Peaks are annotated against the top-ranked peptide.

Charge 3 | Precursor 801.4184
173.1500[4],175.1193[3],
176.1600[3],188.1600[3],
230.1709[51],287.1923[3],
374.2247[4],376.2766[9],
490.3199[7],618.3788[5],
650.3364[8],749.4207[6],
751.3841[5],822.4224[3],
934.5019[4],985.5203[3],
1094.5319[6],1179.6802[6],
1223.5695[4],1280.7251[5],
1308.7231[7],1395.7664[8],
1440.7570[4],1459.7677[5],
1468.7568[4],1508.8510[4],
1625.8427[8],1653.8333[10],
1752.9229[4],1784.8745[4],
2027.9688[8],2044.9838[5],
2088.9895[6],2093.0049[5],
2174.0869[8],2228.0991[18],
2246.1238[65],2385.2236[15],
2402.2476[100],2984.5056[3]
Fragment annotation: y1 +K[TMT6plex] at 376.2766; y2 +N at 490.3199; y3 +Q at 618.3788; y4 +M at 749.4207; y6 +GQ at 934.5019; y7 +C[Carbamidomethyl] at 1094.5319; y8 +E at 1223.5695; y11 +TAK[TMT6plex] at 1752.9229; b1 +[TMT6plex]-G at 287.1923; b2 +S at 374.2247; b4 +FE at 650.3364; b5 +T at 751.3841; b6 +A at 822.4224; b7 +K[TMT6plex] at 1179.6802; b8 +E at 1308.7231; b9 +C[Carbamidomethyl] at 1468.7568; b11 +GQ at 1653.8333; b12 +M at 1784.8745; a8 at 1280.7251; a9 at 1440.7570; a11 at 1625.8427; precursor at 2402.2476; tag ion at 230.1709
What it could be:
1. [TMT6plex]-GSFETAK[TMT6plex]EC[Carbamidomethyl]GQMQNK[TMT6plex] [confident]
PTMs: a TMT 6/10/11-plex tag on the N-terminus, a TMT 6/10/11-plex tag on K7, carbamidomethylation on C9 and a TMT 6/10/11-plex tag on K15 | Elemental formula: C93[13C]12H171N24[15N]3O32S2 | Calculated mass: 2401.2339 Da | Protein match: UBX domain-containing protein 7 (UBXN7, O94888) | Location: 152-166 | Species: Homo sapiens | Precursor neutral mass: 2401.233 Da

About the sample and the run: The biological source of the sample is Homo sapiens. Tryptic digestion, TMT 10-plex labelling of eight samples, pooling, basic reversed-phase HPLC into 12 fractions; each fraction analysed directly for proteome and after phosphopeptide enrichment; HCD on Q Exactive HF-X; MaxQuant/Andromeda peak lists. Conditions of this sample: strain: iPSC line with NKX2-1 GFP and SFTPC tdTomato reporters; material: iPSC-derived alveolar epithelial type 2 cells; genotype: doxycycline-inducible KRAS G12D in AAVS1; extract: whole proteome; tmt mix: doxycycline vs vehicle. Proteolytic enzyme: trypsin. Measured on Q Exactive HF-X. Peaks come from MaxQuant's processed lists, in which most multiply charged fragments are given as 1+.